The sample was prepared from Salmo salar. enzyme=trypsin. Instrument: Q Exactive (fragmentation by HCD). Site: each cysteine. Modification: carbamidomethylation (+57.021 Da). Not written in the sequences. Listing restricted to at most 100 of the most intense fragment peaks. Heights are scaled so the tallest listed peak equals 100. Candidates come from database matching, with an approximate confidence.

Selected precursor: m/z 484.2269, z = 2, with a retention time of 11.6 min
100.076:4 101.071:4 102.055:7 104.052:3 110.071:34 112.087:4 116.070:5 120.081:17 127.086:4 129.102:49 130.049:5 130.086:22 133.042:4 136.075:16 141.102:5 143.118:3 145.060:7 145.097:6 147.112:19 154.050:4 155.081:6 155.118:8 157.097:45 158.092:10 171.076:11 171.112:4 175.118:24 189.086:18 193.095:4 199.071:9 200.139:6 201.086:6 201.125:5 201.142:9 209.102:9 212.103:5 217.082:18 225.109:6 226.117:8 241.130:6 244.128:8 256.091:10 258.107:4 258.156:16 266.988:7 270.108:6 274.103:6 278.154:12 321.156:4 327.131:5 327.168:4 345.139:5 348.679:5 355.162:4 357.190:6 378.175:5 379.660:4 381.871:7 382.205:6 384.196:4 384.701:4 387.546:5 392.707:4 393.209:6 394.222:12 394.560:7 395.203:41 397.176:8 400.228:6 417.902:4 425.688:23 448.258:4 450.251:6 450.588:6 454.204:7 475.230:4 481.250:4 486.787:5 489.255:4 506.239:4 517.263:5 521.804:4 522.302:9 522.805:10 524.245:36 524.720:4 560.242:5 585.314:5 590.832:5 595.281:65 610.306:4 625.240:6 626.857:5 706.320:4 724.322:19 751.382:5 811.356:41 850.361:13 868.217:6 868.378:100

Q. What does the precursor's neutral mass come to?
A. 966.439 Da, found by subtracting 1.00728 from the m/z and multiplying the difference by 2.

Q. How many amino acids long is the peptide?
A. Length: 9 residues.

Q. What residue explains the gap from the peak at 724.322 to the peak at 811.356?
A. Delta = 87.034; match: serine (S) (residue mass 87.032).

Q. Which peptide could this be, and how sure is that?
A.
#1 VGSEAEGYR (99%)

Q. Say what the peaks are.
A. 102.055 = immonium E; 112.087 = immonium R-17; 129.102 = a2; 136.075 = immonium Y; 145.060 = int(GS); 157.097 = b2; 158.092 = y1-17; 175.118 = y1; 189.086 = int(SE-28); 199.071 = int(SE-18); 201.086 = int(EA); 217.082 = int(SE); 226.117 = b3-18; 244.128 = b3; 256.091 = int(GSE-18); 258.107 = int(AEG); 274.103 = int(GSE); 321.156 = y2-17; 345.139 = int(GSEA); 355.162 = b4-18; 378.175 = y3-17; 395.203 = y3; 397.176 = y7-18^2; 425.688 = y8-18^2; 506.239 = y4-18; 524.245 = y4; 595.281 = y5; 706.320 = y6-18; 724.322 = y6; 811.356 = y7; 850.361 = y8-18; 868.378 = y8

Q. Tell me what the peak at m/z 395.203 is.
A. m/z 395.203 is labelled y3, which refers to the last 3 residues (GYR), charge 1+.